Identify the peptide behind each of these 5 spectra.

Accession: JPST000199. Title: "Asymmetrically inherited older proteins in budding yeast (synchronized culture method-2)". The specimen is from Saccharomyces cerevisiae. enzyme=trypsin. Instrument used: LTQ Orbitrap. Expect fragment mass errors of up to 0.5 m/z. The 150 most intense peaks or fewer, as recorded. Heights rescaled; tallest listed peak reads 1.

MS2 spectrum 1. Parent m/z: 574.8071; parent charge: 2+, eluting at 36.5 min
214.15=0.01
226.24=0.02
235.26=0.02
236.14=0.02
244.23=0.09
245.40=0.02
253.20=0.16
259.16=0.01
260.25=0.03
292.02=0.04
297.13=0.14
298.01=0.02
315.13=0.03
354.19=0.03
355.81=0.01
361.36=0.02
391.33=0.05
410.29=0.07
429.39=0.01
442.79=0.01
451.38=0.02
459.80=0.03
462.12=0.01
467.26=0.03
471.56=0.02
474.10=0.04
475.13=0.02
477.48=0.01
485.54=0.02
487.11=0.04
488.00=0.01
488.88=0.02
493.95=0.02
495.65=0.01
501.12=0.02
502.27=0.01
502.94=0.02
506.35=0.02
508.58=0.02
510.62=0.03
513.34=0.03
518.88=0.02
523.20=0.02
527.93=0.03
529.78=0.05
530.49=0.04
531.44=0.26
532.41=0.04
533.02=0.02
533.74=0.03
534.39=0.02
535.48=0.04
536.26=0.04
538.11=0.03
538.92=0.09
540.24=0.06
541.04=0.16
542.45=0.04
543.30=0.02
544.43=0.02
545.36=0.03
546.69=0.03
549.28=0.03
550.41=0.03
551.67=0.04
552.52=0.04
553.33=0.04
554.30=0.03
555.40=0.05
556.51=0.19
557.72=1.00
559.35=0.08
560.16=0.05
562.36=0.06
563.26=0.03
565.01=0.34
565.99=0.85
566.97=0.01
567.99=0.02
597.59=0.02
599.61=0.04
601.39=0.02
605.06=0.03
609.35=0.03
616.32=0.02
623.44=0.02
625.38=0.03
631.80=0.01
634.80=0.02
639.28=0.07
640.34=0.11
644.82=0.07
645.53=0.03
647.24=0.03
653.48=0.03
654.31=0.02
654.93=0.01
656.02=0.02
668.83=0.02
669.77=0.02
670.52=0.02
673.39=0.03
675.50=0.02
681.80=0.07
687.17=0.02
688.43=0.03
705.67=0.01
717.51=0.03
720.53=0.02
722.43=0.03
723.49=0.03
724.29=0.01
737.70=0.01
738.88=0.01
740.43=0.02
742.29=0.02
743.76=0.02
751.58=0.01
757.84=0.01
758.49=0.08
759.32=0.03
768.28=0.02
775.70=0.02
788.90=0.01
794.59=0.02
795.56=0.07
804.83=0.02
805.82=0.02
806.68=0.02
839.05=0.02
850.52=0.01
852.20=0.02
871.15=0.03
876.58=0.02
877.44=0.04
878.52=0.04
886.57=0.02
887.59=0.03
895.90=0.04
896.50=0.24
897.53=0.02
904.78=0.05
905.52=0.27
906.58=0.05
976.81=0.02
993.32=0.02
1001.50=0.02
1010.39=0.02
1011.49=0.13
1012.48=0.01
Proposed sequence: HDTGEVLFPK[Label:13C(6)]
Posterior probability: 95%
Precursor mass error: +2.4 ppm; Intensity explained: 22%; Protein: Protein BNI4 (BNI4, P53858)
Peak assignments: b2 (253.20); b3 (354.19); b5 (540.24); precursor-18^2+ (565.99); y5 (609.35); b6 (639.28); y7 (795.56); y8 (896.50); y8 iso1 (897.53); y9 (1011.49); y9 iso1 (1012.48)

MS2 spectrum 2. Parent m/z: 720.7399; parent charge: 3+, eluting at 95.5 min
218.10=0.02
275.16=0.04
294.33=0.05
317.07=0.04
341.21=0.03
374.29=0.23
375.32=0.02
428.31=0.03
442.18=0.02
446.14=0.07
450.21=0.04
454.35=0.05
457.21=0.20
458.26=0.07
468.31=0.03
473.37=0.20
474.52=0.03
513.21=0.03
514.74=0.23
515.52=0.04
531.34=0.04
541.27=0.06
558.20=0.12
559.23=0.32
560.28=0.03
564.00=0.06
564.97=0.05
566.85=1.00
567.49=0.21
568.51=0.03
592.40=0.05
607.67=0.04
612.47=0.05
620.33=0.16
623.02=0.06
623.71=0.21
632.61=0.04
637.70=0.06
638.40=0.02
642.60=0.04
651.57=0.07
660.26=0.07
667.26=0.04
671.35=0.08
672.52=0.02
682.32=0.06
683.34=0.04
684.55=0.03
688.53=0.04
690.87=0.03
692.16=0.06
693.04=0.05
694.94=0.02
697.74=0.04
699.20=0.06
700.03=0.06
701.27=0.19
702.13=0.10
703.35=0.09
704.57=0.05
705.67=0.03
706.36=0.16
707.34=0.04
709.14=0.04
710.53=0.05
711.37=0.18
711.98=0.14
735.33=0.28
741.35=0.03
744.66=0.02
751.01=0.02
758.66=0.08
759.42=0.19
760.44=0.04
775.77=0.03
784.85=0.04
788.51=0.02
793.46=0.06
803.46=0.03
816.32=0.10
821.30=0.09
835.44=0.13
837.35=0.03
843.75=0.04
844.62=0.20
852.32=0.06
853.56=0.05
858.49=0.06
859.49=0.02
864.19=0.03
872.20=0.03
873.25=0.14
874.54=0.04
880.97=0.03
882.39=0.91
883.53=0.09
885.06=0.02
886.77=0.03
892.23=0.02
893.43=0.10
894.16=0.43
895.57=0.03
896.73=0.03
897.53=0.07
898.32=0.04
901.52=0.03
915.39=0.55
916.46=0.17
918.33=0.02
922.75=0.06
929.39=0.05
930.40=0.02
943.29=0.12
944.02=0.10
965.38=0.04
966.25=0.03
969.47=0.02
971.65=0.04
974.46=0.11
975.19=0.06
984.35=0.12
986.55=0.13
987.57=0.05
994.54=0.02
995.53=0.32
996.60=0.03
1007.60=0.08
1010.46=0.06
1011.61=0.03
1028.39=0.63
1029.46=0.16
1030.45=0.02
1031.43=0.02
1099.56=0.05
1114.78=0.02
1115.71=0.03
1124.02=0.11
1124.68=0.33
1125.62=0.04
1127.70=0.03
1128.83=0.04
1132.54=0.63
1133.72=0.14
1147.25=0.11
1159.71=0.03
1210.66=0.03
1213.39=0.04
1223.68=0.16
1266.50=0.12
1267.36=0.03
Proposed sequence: VIC[Carbamidomethyl]ASEVGVIPIENSLVVQK[Label:13C(6)]
Posterior probability: 99%
Precursor mass error: +0.5 ppm; Intensity explained: 37%; Protein: Glutamate synthase [NADH] (GLT1, Q12680)
Peak assignments: b10^2+ (514.74); y10^2+ (566.85); y5 (592.40); b12^2+ (620.33); y11^2+ (623.71); b6 (660.26); y13^2+ (701.27); b7 (759.42); b7 iso1 (760.44); y7 (793.46); b8 (816.32); y17^2+ (894.16); b9 (915.39); b9 iso1 (916.46); y18^2+ (974.46); b19-18^2+ (995.53); b10 (1028.39); b10 iso1 (1029.46); y10 (1132.54); y10 iso1 (1133.72)

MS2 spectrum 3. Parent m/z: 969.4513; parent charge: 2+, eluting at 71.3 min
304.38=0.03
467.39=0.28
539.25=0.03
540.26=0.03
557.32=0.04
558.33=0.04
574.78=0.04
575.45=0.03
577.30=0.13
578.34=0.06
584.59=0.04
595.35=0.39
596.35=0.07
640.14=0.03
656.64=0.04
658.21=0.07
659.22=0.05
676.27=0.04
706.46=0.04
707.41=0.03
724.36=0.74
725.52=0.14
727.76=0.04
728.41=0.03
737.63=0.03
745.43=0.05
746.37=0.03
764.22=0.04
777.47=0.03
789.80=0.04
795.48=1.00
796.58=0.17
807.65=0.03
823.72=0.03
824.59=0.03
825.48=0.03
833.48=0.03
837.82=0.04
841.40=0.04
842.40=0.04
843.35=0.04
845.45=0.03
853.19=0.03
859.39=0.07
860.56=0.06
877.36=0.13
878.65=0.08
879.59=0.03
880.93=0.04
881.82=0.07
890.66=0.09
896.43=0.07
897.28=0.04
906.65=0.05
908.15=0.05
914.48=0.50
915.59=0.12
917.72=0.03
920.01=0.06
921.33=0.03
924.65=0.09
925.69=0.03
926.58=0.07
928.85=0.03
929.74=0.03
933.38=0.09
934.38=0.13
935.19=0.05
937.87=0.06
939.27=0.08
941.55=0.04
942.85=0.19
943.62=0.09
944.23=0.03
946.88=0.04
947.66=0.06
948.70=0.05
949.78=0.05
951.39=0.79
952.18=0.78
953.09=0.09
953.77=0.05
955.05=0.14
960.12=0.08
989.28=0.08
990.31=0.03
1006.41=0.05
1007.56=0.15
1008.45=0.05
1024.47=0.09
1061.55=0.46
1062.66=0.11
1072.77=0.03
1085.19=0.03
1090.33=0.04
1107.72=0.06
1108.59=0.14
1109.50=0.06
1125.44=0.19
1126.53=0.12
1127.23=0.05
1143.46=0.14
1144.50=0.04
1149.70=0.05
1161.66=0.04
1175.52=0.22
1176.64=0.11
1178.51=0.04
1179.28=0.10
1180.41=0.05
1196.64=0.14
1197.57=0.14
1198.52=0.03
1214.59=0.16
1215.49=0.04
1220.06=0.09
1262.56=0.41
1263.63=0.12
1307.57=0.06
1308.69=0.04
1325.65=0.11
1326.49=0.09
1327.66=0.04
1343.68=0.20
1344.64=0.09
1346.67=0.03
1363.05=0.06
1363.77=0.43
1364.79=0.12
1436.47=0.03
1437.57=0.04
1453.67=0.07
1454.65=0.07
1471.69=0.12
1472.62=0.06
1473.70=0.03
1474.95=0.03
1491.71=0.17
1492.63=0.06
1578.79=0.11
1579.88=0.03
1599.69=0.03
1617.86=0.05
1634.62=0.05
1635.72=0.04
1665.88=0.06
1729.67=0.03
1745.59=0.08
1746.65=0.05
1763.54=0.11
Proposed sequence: ASNSSQTSNFLAEQYER[Label:13C(6)]
Posterior probability: 99%
Precursor mass error: +1.1 ppm; Intensity explained: 24%; Protein: Exocyst complex component SEC3 (SEC3, P33332)
Peak assignments: b6-18 (557.32); b7-18 (658.21); b7 (676.27); b9-18 (859.39); b9 (877.36); y15^2+ (890.66); y7-18 (896.43); y7-18 iso1 (897.28); y7 (914.48); y7 iso1 (915.59); b10-18 (1006.41); b10 (1024.47); y8 (1061.55); y8 iso1 (1062.66); y9 (1175.52); y9 iso1 (1176.64); y10 (1262.56); y10 iso1 (1263.63); y11-17 (1346.67); y11 (1363.77); y11 iso1 (1364.79); y12 (1491.71); y12 iso1 (1492.63); y13 (1578.79); y13 iso1 (1579.88)

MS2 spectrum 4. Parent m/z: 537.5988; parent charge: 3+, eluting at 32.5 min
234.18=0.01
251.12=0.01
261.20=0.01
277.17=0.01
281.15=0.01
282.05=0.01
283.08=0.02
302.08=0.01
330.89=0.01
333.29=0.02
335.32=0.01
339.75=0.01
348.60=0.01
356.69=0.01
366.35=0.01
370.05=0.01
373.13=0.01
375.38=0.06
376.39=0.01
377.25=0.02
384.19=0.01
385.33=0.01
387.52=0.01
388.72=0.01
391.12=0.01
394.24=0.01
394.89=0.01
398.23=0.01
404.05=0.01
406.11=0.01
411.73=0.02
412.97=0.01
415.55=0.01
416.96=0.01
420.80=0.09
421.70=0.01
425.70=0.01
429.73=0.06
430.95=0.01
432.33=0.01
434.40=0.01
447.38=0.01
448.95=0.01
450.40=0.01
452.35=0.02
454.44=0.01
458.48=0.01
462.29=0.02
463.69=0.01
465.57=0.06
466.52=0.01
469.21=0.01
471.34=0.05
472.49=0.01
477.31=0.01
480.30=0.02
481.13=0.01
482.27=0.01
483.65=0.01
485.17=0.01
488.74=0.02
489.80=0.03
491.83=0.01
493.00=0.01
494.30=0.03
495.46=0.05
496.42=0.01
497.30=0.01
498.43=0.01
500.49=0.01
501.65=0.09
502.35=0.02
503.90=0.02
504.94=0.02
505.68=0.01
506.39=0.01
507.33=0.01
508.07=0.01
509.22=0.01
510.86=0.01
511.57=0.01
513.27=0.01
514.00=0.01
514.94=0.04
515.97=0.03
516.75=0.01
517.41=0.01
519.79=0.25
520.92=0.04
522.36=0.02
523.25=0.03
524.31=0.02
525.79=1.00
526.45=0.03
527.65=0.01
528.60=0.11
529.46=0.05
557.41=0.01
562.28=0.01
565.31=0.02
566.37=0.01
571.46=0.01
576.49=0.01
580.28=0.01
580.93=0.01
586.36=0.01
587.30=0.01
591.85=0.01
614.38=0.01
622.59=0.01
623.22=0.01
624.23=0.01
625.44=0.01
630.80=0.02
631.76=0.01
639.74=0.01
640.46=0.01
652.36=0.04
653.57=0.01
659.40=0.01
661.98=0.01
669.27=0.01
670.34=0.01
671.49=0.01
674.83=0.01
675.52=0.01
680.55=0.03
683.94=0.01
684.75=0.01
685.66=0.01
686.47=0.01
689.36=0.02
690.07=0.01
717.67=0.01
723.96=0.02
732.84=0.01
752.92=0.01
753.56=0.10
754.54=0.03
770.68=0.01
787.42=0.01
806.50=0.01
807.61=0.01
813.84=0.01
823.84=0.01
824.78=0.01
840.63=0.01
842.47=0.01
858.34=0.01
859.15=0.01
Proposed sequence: EDHSGC[Carbamidomethyl]TATSILVSK[Label:13C(6)]
Posterior probability: 99%
Precursor mass error: +2.0 ppm; Intensity explained: 40%; Protein: Protein phosphatase 2C homolog 2 (PTC2, P39966)
Peak assignments: b8-18^2+ (420.80); b8^2+ (429.73); b9^2+ (480.30); b5 (525.79); y5 (565.31); y5 iso1 (566.37); y6 (652.36); y7 (753.56); y7 iso1 (754.54)

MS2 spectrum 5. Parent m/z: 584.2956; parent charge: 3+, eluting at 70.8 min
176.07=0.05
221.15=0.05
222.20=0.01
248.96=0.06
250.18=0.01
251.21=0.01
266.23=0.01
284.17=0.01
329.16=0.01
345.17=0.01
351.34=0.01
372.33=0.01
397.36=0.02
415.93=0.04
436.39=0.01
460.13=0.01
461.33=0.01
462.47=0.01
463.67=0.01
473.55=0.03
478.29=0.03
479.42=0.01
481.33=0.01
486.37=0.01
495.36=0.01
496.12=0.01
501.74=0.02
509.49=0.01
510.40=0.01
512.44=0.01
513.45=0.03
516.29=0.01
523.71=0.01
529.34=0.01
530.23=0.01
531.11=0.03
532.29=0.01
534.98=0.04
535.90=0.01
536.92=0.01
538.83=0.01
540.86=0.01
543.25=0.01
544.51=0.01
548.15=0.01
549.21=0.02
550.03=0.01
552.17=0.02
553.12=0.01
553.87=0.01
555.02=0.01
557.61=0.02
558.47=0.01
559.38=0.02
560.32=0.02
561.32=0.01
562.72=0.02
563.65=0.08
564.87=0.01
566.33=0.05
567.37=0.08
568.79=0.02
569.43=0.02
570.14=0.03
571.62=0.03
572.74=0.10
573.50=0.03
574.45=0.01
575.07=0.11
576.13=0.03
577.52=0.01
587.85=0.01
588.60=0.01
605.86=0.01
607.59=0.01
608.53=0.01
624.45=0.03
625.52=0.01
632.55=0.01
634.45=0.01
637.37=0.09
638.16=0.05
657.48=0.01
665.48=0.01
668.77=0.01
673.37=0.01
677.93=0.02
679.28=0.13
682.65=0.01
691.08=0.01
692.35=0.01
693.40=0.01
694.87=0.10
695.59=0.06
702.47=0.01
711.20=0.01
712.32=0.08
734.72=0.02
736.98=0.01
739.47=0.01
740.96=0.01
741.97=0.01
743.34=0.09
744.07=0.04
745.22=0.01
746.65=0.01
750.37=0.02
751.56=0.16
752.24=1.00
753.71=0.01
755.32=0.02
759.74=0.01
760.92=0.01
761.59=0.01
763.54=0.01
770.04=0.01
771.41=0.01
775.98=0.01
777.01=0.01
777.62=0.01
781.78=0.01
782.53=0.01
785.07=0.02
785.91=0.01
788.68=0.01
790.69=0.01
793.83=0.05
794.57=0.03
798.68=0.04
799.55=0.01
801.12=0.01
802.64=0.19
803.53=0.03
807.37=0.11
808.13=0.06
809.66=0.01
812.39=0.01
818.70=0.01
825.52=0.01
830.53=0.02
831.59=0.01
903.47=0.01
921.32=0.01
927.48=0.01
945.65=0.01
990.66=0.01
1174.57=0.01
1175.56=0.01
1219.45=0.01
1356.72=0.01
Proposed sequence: FTNDVNDDSLNIIHK[Label:13C(6)]
Posterior probability: 99%
Precursor mass error: +1.2 ppm; Intensity explained: 38%; Protein: Type 2A phosphatase activator TIP41 (TIP41, Q12199)
Peak assignments: a2 (221.15); b2 (248.96); y7^2+ (415.93); y8^2+ (473.55); b4 (478.29); b4 iso1 (479.42); y9^2+ (531.11); y11^2+ (637.37); y12^2+ (694.87); y13^2+ (752.24); y14^2+ (802.64); y7 (830.53); y7 iso1 (831.59)